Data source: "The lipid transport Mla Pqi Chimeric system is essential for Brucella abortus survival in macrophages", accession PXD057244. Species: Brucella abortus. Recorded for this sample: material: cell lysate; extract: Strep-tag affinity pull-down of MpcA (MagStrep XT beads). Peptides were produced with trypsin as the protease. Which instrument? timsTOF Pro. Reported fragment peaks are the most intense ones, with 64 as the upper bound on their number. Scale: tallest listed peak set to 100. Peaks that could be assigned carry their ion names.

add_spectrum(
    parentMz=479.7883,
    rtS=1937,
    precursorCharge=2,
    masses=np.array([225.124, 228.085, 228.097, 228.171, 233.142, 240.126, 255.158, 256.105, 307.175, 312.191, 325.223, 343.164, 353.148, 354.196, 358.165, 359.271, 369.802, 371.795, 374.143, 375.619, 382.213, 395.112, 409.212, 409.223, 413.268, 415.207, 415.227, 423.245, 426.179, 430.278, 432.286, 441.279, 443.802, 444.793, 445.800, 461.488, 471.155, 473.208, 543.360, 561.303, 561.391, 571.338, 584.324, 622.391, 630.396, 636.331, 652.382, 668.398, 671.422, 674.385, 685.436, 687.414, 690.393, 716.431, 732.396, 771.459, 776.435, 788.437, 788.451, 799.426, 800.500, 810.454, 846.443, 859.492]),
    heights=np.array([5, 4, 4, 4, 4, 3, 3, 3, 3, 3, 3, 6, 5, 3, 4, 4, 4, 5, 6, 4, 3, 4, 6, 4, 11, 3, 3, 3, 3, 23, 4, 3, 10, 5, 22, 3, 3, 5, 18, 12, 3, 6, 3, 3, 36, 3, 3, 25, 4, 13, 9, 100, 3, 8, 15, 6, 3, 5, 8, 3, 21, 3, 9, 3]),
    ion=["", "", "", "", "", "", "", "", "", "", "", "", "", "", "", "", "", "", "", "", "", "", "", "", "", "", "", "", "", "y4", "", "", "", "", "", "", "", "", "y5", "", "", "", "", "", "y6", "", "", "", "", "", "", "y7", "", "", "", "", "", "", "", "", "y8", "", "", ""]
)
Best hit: SALGSLALAR (99%)
Intensity explained: 37%
Protein's organism: Brucella abortus